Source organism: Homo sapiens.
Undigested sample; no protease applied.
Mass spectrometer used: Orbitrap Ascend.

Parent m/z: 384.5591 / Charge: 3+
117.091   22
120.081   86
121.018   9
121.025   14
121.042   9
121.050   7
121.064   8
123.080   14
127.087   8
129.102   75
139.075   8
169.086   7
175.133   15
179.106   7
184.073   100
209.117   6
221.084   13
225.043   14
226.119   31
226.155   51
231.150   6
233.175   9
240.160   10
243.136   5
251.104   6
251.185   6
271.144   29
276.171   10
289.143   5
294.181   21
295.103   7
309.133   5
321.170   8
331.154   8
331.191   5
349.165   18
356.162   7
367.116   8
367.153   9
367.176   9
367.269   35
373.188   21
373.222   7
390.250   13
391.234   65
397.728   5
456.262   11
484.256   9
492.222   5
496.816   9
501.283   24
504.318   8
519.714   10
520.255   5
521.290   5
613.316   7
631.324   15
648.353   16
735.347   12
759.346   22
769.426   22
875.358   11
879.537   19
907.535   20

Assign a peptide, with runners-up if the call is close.
KFPQFLPKF
Reliability: 0.99
Close rivals: none found

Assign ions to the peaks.
294.181 is y2 | 391.234 is y3 | 504.318 is y4 | 276.171 is b2 | 373.222 is b3 | 501.283 is b4 | 648.353 is b5 | 484.256 is b4-NH3 | 631.324 is b5-NH3 | 373.188 is int FPQ | 520.255 is int FPQF | 120.081 is Imm-F

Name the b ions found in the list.
b2, b3, b4 and b5.

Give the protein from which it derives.
tRNA (guanosine(18)-2'-O)-methyltransferase TARBP1 (TARBP1, Q13395), residues 1221 to 1229.

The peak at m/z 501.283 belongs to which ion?
m/z 501.283 corresponds to b4, i.e. the first 4 residues (KFPQ), charge 1+.